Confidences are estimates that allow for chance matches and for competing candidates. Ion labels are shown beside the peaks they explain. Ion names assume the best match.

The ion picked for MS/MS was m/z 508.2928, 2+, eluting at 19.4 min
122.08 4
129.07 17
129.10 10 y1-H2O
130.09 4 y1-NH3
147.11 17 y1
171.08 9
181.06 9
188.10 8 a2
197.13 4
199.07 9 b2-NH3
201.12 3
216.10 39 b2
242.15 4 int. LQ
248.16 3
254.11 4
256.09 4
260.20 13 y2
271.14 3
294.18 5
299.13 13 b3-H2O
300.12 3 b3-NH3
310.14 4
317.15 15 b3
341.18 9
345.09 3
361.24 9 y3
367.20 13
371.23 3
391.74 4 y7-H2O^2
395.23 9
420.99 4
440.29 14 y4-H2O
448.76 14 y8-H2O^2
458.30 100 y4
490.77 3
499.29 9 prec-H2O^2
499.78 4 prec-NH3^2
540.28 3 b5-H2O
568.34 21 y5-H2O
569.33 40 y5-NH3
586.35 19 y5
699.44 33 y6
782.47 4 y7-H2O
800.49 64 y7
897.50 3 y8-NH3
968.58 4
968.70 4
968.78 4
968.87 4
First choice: TNTLQPTLK
Probability: 99%
Modifications: none
Theoretical neutral mass: 1014.5710 Da
Precursor mass error: +0.1 ppm
Share of listed intensity explained: 79%
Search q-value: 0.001

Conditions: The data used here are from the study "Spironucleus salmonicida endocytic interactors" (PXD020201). The sample material stems from Spironucleus salmonicida. The sample: extract: native anti-HA co-immunoprecipitation eluate. Proteins were cut into peptides with trypsin. Data were collected on Orbitrap Fusion Lumos.